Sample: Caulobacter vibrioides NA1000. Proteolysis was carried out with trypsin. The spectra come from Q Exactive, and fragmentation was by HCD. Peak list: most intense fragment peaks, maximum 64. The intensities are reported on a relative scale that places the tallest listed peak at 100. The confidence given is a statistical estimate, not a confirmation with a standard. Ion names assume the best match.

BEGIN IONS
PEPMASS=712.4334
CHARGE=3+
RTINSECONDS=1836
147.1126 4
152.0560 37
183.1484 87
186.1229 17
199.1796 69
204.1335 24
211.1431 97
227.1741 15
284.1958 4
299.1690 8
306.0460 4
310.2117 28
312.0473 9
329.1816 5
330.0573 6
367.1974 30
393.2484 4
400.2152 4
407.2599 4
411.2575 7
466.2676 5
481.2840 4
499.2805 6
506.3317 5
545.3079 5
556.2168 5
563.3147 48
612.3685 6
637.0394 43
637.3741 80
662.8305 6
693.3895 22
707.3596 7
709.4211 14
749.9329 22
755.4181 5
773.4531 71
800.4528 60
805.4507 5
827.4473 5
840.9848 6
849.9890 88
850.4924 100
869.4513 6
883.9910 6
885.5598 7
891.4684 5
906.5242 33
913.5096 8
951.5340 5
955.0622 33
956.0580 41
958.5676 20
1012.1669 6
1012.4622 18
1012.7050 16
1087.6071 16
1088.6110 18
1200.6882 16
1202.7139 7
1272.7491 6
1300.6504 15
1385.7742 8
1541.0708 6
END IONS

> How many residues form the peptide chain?
Residues: 20.

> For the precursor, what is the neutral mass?
Using (m/z − 1.00728) × 3, the mass is 2134.278 Da.

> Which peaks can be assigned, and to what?
mz,ion
147.1126,y1 +K
204.1335,y2 +G
367.1974,y3 +Y
466.2676,y4 +V
563.3147,y5 +P
773.4531,y7 +PL
958.5676,y9 +GK
1087.6071,y10 +E
1200.6882,y11 +L
1385.7742,y13 +NA
693.3895,y13^2
749.9329,y14^2 +L
800.4528,y15^2 +T
849.9890,y16^2 +V
906.5242,y17^2 +L
955.0622,y18^2 +P
637.0394,y18^3
227.1741,b2 +LI
186.1229,y2-H2O
840.9848,y16-H2O^2
199.1796,a2
183.1484,internal IP-CO
211.1431,internal IP
299.1690,internal LNA
310.2117,internal PLV
329.1816,internal TLN
400.2152,internal TLNA
411.2575,internal PLVT
637.3741,y18^3 M+1
850.4924,y16^2 M+1
1088.6110,y10 M+1

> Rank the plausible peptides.
LIPLVTLNALEGKPLPVYGK
Reliability: 99%